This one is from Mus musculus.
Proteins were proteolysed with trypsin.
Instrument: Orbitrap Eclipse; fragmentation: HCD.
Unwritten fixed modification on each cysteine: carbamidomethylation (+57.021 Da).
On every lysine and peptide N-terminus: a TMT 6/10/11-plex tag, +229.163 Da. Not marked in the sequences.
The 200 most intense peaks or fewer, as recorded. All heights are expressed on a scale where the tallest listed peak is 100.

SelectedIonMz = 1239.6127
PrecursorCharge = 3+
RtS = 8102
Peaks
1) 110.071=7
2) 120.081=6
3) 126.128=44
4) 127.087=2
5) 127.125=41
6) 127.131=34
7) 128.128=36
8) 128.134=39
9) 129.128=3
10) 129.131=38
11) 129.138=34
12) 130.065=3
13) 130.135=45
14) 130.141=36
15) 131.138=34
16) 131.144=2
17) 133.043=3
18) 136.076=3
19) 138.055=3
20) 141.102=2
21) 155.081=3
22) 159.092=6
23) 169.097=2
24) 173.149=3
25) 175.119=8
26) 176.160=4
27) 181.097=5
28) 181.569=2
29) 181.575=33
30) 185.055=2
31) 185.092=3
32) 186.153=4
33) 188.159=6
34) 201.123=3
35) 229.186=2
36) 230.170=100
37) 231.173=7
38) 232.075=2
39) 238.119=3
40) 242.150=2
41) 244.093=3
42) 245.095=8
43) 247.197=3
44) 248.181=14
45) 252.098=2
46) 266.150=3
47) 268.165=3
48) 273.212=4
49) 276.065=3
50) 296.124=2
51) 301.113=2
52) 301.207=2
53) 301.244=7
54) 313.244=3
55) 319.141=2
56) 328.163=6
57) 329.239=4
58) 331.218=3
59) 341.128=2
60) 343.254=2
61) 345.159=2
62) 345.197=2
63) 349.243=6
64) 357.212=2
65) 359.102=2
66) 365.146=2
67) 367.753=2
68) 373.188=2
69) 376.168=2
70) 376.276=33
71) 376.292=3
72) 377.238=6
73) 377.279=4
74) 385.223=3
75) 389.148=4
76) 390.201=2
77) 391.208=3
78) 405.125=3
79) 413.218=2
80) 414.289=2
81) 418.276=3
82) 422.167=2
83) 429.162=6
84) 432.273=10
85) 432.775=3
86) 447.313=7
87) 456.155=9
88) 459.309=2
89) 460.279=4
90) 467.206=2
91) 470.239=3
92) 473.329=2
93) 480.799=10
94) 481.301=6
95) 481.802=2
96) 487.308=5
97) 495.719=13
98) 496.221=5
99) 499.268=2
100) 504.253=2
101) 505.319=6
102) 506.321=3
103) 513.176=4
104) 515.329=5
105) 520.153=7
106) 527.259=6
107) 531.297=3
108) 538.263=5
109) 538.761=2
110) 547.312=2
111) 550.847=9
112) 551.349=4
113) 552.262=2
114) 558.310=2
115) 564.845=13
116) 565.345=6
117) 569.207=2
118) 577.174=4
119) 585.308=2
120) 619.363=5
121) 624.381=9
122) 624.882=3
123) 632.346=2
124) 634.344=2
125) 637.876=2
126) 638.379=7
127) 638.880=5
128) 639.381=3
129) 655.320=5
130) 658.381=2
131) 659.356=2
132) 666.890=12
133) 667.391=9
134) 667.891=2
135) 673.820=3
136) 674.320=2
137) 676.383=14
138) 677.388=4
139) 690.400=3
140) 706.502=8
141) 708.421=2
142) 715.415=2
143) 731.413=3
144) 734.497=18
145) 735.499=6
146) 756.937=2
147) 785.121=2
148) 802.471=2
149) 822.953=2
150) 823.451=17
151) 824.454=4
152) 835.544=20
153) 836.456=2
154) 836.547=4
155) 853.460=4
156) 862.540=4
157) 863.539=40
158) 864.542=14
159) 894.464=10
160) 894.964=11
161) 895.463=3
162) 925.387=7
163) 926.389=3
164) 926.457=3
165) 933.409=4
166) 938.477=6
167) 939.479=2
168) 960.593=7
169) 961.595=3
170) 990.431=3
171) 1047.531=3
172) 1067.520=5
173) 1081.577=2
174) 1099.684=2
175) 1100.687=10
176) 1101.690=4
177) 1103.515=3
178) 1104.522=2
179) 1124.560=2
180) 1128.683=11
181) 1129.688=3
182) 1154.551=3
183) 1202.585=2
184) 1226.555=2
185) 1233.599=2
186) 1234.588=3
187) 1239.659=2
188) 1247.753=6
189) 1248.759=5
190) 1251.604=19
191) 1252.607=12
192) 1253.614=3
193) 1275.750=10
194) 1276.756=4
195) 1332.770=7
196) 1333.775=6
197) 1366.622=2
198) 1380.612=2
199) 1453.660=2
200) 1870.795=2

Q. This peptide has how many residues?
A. Peptide length = 26 residues.

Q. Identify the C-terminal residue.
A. It is lysine (K).

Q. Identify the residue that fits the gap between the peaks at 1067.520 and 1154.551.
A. The two peaks differ by 87.031; this matches serine (S), residue mass 87.032.

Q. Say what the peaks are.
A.
| m/z | ion |
|---|---|
| 120.081 | F immonium |
| 126.128 | reporter ion |
| 127.087 | int GP-28 |
| 127.125 | reporter ion |
| 127.131 | reporter ion |
| 128.128 | reporter ion |
| 128.134 | reporter ion |
| 129.128 | reporter ion |
| 129.131 | reporter ion |
| 129.138 | reporter ion |
| 130.135 | reporter ion |
| 130.141 | reporter ion |
| 131.138 | reporter ion |
| 131.144 | reporter ion |
| 133.043 | C(cam) immonium |
| 141.102 | int PA-28 |
| 155.081 | int GP |
| 159.092 | W immonium |
| 169.097 | int PA |
| 185.092 | int PS |
| 230.170 | whole tag |
| 231.173 | whole tag 13C |
| 244.093 | int NE |
| 245.095 | int PM(+15.99) |
| 266.150 | int PPA |
| 276.065 | int CD |
| 301.113 | int GNE |
| 319.141 | int FGN |
| 349.243 | a1 |
| 367.753 | b2^2+ |
| 373.188 | int PAFG |
| 376.276 | y1 |
| 377.238 | b1 |
| 377.279 | y1 13C |
| 389.148 | int CDL |
| 405.125 | int PM(+15.99)C |
| 413.218 | int PPAF |
| 429.162 | int DPSE |
| 432.273 | b3^2+ |
| 432.775 | b3^2+ 13C |
| 470.239 | int PPAFG |
| 480.799 | b4^2+ |
| 481.301 | b4^2+ 13C |
| 481.802 | b4^2+ 13C2 |
| 487.308 | y2-18 |
| 505.319 | y2 |
| 506.321 | y2 13C |
| 520.153 | int PM(+15.99)CD |
| 564.845 | b6^2+ |
| 565.345 | b6^2+ 13C |
| 619.363 | y3 |
| 638.379 | b7^2+ |
| 638.880 | b7^2+ 13C |
| 639.381 | b7^2+ 13C2 |
| 659.356 | y4-17 |
| 666.890 | b8^2+ |
| 667.391 | b8^2+ 13C |
| 667.891 | b8^2+ 13C2 |
| 676.383 | y4 |
| 677.388 | y4 13C |
| 706.502 | a2 |
| 715.415 | b9^2+ |
| 734.497 | b2 |
| 735.499 | b2 13C |
| 823.451 | y5 |
| 824.454 | y5 13C |
| 835.544 | a3 |
| 836.547 | a3 13C |
| 863.539 | b3 |
| 864.542 | b3 13C |
| 926.457 | b12^2+ |
| 938.477 | y6 |
| 939.479 | y6 13C |
| 960.593 | b4 |
| 961.595 | b4 13C |
| 1067.520 | y7 |
| 1100.687 | a6 |
| 1101.690 | a6 13C |
| 1128.683 | b6 |
| 1129.688 | b6 13C |
| 1154.551 | y8 |
| 1234.588 | y9-17 |
| 1247.753 | a7 |
| 1248.759 | a7 13C |
| 1251.604 | y9 |
| 1252.607 | y9 13C |
| 1253.614 | y9 13C2 |
| 1275.750 | b7 |
| 1276.756 | b7 13C |
| 1332.770 | b8 |
| 1333.775 | b8 13C |
| 1366.622 | y10 |
| 1453.660 | y11 |

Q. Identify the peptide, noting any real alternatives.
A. FKEPPAFGPM(+15.99)CDLLWSDPSEDFGNEK 0.99

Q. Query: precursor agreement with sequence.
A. By calculation the m/z is 1239.6122, which means an error of +0.4 ppm.